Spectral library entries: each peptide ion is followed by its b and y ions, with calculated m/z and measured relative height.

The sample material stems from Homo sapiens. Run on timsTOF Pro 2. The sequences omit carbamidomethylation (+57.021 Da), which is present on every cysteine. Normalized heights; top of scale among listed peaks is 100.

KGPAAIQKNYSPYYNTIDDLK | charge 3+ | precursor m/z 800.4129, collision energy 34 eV
• [260.1969,100] y2
• [1013.0074,97] b18(2+)
• [454.7693,90] b9(2+)
• [354.2136,89] b4
• [1127.0630,85] b20(2+)
• [621.3061,81] y10(2+)
• [666.3933,74] b7
• [791.4066,72] b14(2+)
• [1136.0682,69] y20(2+)
• [628.3433,66] b12(2+)
• [848.4281,66] b15(2+)
• [704.3825,64] y6
• [709.8750,61] b13(2+)
• [987.9940,61] y16(2+)
• [603.3348,57] y5
• [1070.5209,56] b19(2+)
• [955.4940,55] b17(2+)
• [1158.6266,54] b11
• [1241.6049,53] y10
• [898.9520,53] b16(2+)
• [981.4888,50] y8
• [579.8170,46] b11(2+)
• [538.3348,44] b6
• [1071.5946,44] b10
• [425.2507,43] b5
• [1023.5126,38] y17(2+)
• [490.2508,36] y4
• [1328.6368,35] y11
• [536.3009,34] b10(2+)
• [794.4883,31] b8
• [818.4254,30] y7
• [931.4520,27] y15(2+)
• [803.3752,21] y13(2+)
• [746.3538,9] y12(2+)

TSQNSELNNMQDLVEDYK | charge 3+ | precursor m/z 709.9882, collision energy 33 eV
• [653.3141,100] y5
• [554.2457,96] y4
• [881.4251,86] y7
• [1009.4836,76] y8
• [766.3981,73] y6
• [317.1456,57] b3
• [760.3472,56] b7
• [425.2031,46] y3
• [570.7657,42] y9(2+)
• [988.4330,40] b9
• [741.3506,40] y12(2+)
• [310.1761,39] y2
• [1254.5671,34] y10
• [431.1885,30] b4
• [874.3901,30] b8
• [647.2631,29] b6
• [1362.5591,27] b12
• [1368.6100,24] y11
• [505.2455,23] y8(2+)
• [518.2205,23] b5
• [970.4387,23] y16(2+)
• [684.8087,21] y11(2+)
• [1140.5242,15] y9
• [1119.4735,10] b10

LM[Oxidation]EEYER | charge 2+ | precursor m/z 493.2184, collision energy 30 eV
• [725.3101,100] y5
• [596.2675,36] y4
• [872.3455,25] y6
• [304.1616,12] y2
• [467.2249,12] y3
• [261.1267,12] b2
• [390.1693,10] b3
• [519.2119,7] b4

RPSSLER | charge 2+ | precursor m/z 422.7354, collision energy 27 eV
• [688.3624,100] y6
• [304.1616,35] y2
• [504.2776,30] y4
• [670.3519,30] b6
• [541.3093,28] b5
• [591.3097,24] y5
• [417.2456,20] y3
• [428.2252,17] b4

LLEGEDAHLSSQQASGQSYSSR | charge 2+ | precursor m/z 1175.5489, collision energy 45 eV
• [871.3904,100] y8
• [1372.6088,70] y13
• [865.4050,63] b8
• [784.3584,56] y7
• [657.3090,55] b6
• [942.4276,44] y9
• [1693.7888,44] y16
• [727.3369,33] y6
• [1065.5211,26] b10

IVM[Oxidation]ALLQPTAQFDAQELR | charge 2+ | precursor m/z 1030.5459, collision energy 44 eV
• [544.3163,100] b5
• [657.4004,72] b6
• [431.2323,71] b4
• [1275.6328,71] y11
• [731.3682,67] y6
• [785.4590,64] b7
• [882.5117,53] b8
• [1403.6914,40] y12
• [878.4366,40] y7
• [1516.7754,39] y13
• [616.3413,36] y5
• [360.1952,27] b3
• [983.5594,20] b9
• [1006.4952,20] y8
• [1054.5966,18] b10
• [1629.8595,17] y14
• [1182.6552,9] b11

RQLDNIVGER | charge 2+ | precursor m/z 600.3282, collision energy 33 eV
• [513.2780,100] b4
• [687.3784,84] y6
• [1043.5480,67] y9
• [740.4050,56] b6
• [802.4053,46] y7
• [398.2510,45] b3
• [1025.5375,43] b9
• [627.3209,37] b5
• [896.4948,30] b8
• [915.4894,29] y8
• [460.2514,27] y4
• [839.4734,17] b7
• [361.1830,12] y3

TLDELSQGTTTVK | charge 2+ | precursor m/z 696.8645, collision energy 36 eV
• [821.4363,100] y8
• [572.2926,76] b5
• [1063.5630,73] y10
• [606.3457,67] y6
• [459.2086,49] b4
• [734.4043,42] y7
• [330.1660,36] b3
• [934.5204,34] y9
• [347.2289,30] y3
• [1178.5900,30] y11
• [844.4047,18] b8
• [215.1390,18] b2
• [1147.5477,18] b11
• [659.3246,17] b6
• [787.3832,17] b7
• [945.4524,16] b9
• [549.3243,7] y5
• [448.2766,7] y4

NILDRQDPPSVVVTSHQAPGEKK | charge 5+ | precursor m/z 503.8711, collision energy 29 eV
• [491.2592,100] y9(2+)
• [525.2723,84] b9(2+)
• [733.9017,81] y14(2+)
• [541.7831,77] y10(2+)
• [640.8515,71] y12(2+)
• [591.3173,67] y11(2+)
• [461.2718,57] y4
• [447.7432,52] y8(2+)
• [558.3246,50] y5
• [981.5112,48] y9
• [629.3617,48] y6
• [568.7884,46] b10(2+)
• [830.9545,41] y16(2+)
• [690.3857,41] y13(2+)
• [855.4319,41] b7
• [341.2183,40] b3
• [1082.5590,39] y10
• [1136.5695,35] b10
• [1181.6273,32] y11
• [757.4203,30] y7
• [979.5081,28] b18(2+)
• [952.4847,28] b8
• [1280.6957,28] y12
• [667.8568,27] b12(2+)
• [612.3464,15] b5
• [740.4050,15] b6
• [811.4308,14] b15(2+)
• [894.4792,14] y8
• [1379.7642,14] y13

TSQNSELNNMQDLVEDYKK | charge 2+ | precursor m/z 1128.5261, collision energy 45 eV
• [781.4091,100] y6
• [682.3406,94] y5
• [760.3472,88] b7
• [275.2078,74] y2
• [874.3901,70] b8
• [894.4931,69] y7
• [1268.6191,69] y10
• [438.2711,62] y3
• [647.2631,56] b6
• [1137.5786,53] y9
• [431.1885,47] b4
• [1362.5591,40] b12
• [1475.6431,40] b13
• [988.4330,35] b9
• [1574.7115,34] b14
• [1609.7891,29] y13
• [553.2980,24] y4
• [1009.5201,24] y8
• [1496.7050,23] y12
• [1119.4735,15] b10
• [1382.6620,10] y11

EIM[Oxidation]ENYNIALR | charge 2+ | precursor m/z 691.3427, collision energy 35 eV
• [586.3671,100] y5
• [749.4304,65] y6
• [243.1339,65] b2
• [359.2401,59] y3
• [472.3242,47] y4
• [633.2549,46] b5
• [1139.5514,46] y9
• [863.4734,43] y7
• [992.5160,34] y8
• [390.1693,28] b3
• [796.3182,27] b6
• [1023.4452,26] b8
• [1094.4823,24] b9
• [910.3611,6] b7

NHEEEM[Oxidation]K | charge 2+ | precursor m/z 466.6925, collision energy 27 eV
• [552.2334,100] y4
• [639.2369,83] b5
• [381.1517,71] b3
• [786.2723,70] b6
• [510.1943,62] b4
• [252.1091,55] b2
• [681.2760,52] y5
• [818.3349,21] y6

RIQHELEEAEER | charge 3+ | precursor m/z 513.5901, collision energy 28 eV
• [535.3099,100] b4
• [389.2219,63] b6(2+)
• [270.1924,49] b2
• [762.3264,47] y6
• [875.4105,46] y7
• [571.2596,45] y9(2+)
• [1035.5217,45] b8
• [1004.4531,44] y8
• [268.1586,42] b4(2+)
• [332.6799,41] b5(2+)
• [518.2645,40] b8(2+)
• [398.2510,35] b3
• [453.7432,35] b7(2+)
• [664.3525,35] b5
• [304.1616,35] y2
• [906.4792,35] b7
• [633.2839,34] y5
• [618.3044,32] b10(2+)
• [682.8257,29] b11(2+)
• [635.2889,27] y10(2+)
• [433.2041,26] y3
• [504.2412,24] y4
• [777.4366,22] b6